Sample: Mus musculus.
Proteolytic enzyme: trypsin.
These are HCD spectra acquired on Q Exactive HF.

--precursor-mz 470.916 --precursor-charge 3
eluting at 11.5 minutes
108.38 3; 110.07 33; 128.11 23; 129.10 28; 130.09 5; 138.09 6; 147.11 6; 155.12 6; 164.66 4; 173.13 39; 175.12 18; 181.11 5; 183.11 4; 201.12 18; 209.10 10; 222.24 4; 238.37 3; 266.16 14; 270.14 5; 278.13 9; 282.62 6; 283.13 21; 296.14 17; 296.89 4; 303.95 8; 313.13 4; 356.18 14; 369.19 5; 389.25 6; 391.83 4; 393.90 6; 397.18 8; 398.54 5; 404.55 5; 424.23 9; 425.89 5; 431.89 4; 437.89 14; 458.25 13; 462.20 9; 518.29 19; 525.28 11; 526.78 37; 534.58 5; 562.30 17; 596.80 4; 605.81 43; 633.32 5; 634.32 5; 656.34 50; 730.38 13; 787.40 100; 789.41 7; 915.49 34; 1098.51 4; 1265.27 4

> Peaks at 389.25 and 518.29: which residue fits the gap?
Taking the difference yields 129.04, in agreement with glutamate (E), residue mass 129.04.

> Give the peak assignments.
{"y1 +R": 175.12, "y3 +TL": 389.25, "y4 +E": 518.29, "y5 +D": 633.32, "y6 +P": 730.38, "y7 +G": 787.40, "y8 +K": 915.49, "y8++": 458.25, "y9++ +H": 526.78, "y10++ +A": 562.30, "y11++ +S": 605.81, "y12++ +T": 656.34, "y12+++": 437.89, "b2 +VT": 201.12, "y11-H2O++": 596.80, "b2-H2O": 183.11, "b3-H2O": 270.14, "a2": 173.13, "internal AH-CO": 181.11, "internal AH": 209.10, "internal HK": 266.16, "internal SAH-H2O": 278.13, "internal SAH": 296.14, "internal TSAH": 397.18, "internal SAHK": 424.23, "H immonium": 110.07}

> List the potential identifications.
1. VTSAHKGPDETLR (very strong, 99%)